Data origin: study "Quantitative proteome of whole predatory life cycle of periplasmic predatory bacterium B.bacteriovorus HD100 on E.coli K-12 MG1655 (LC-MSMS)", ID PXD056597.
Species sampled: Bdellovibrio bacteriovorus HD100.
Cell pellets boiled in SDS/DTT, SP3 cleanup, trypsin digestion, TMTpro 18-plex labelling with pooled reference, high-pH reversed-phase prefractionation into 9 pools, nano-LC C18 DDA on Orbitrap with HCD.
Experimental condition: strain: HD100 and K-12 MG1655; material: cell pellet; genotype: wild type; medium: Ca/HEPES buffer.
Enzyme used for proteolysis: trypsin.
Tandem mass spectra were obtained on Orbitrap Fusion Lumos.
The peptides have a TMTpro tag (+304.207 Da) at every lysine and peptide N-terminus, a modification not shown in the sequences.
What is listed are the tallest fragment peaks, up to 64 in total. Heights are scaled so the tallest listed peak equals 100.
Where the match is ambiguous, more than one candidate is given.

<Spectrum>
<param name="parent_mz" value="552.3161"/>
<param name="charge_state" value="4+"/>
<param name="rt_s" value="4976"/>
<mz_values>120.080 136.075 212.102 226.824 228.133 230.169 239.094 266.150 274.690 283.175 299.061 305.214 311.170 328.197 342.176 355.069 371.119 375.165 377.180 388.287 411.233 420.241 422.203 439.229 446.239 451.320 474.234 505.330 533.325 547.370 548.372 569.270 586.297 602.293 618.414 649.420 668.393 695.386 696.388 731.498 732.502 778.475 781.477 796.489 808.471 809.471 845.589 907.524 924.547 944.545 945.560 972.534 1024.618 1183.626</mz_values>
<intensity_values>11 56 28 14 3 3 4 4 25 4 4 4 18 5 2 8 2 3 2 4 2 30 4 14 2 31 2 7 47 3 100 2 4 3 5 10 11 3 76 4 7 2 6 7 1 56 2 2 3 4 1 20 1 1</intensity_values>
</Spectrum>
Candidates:
1. DIYLYPNVQFTPK (prob. 0.99)
Molecular formula: C93[13C]14H162N18[15N]4O27
Theoretical neutral mass: 2205.2331 Da
Mass error: +1.0 ppm
Intensity explained: 86%
Backbone bonds with an ion: 11 of 12
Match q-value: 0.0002
Taxon: Bdellovibrio bacteriovorus
Neutral mass: 2205.235 Da
Order not fixed by the main ion series: P6-N7
Peak labels:
mz,ion
451.320,y1
548.372,y2
274.690,y2++
649.420,y3
796.489,y4
924.547,y5
420.241,b1
533.325,b2
696.388,b3
809.471,b4
972.534,b5
1183.626,b7
778.475,y4-H2O
907.524,y5-NH3
505.330,a2
668.393,a3
781.477,a4
944.545,a5
212.102,int. PN
228.133,int. VQ
311.170,int. PNV
342.176,int. NVQ
375.165,int. YPN
377.180,int. QFT
439.229,int. PNVQ
474.234,int. YPNV
586.297,int. PNVQF
120.080,imm. F
136.075,imm. Y
305.214,tag ion